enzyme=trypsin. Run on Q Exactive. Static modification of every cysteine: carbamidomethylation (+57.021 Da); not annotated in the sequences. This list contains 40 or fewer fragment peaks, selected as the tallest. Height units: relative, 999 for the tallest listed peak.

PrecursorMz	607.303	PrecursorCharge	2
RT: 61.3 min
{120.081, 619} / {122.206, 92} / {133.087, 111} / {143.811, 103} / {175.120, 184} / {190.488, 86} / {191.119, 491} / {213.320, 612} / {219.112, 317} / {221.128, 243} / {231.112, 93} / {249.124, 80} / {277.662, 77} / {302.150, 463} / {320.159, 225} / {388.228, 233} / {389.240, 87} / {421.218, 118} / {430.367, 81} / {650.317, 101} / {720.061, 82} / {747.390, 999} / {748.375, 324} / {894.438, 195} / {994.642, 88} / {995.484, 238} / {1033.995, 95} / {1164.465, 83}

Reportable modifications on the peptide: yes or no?
No, none.

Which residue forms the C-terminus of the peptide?
That is arginine (R).

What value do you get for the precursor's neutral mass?
1212.591 Da, calculated as (m/z − 1.00728) × 2.

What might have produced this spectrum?
  AFTFPFDNVR - very high, 99%

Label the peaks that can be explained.
120.08	immonium F
175.12	y1
191.12	a2
219.11	b2
221.13	int FT-CO
231.11	int FT-H2O
249.12	int FT
302.15	b3-H2O
320.16	b3
388.23	y3
650.32	y5
747.39	y6
894.44	y7
995.48	y8